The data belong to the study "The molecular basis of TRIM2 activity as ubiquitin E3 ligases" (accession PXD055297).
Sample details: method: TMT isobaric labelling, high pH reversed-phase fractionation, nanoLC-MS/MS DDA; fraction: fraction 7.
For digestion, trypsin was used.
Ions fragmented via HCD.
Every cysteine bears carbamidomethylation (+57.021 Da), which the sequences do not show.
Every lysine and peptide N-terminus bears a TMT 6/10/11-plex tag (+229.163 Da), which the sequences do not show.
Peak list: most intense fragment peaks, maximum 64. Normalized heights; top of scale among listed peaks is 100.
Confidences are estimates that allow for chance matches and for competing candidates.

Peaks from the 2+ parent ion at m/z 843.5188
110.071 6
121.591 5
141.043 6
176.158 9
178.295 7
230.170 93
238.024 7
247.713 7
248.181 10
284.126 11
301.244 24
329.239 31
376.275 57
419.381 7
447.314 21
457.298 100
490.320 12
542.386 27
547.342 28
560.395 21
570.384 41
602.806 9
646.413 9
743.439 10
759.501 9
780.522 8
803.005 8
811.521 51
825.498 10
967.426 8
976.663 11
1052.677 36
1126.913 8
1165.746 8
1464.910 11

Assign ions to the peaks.
230.170 -> intact tag, 301.244 -> a_1, 329.239 -> b_1, 376.275 -> y_1, 457.298 -> b_2, 490.320 -> y_2, 542.386 -> a_3, 547.342 -> y_3, 570.384 -> b_3, 646.413 -> y_4, 759.501 -> y_5, 780.522 -> b_5, 1052.677 -> y_8-CH4SO

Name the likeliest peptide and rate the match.
VQIPIM(+15.99)LVGNK - 0.99